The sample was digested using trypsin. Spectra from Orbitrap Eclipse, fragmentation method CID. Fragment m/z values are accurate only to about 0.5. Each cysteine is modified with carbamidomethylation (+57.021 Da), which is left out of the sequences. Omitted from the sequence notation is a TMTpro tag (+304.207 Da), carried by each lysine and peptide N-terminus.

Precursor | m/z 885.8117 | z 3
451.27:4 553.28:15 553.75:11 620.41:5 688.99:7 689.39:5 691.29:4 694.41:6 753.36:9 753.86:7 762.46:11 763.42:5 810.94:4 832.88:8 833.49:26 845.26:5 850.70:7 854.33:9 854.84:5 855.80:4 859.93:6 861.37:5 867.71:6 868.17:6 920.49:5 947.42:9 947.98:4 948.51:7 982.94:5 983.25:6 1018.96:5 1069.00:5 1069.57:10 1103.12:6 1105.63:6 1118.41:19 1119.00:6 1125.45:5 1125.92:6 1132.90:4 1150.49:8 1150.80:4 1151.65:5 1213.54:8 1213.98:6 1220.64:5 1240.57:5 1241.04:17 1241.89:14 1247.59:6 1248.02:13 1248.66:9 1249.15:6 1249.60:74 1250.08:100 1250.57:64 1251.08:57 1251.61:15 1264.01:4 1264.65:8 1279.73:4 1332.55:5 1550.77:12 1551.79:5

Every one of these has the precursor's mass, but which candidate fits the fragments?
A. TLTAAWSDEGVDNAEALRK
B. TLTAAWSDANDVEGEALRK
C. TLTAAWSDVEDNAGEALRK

The answer is A. A count of matched b and y ions gives 22 for A, 17 for B and 17 for C.

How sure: high, 99%
Fragment assignments: y7²⁺ (553.28), b12 (1550.77), b5 (762.46), y11²⁺ (753.36), y13²⁺ (854.33), y14²⁺ (947.42), b8 (1150.49), b13²⁺ (832.88), y10²⁺ (688.99), y7 (1105.63), y15²⁺ (983.25), b18²⁺ (1103.12), b5 isotope (763.42), b3 (620.41), y8 (1220.64), y5 (920.49), y17²⁺ (1069.00), b12 isotope (1551.79), b9 (1279.73), y1 (451.27), y12²⁺ (810.94), b4 (691.29)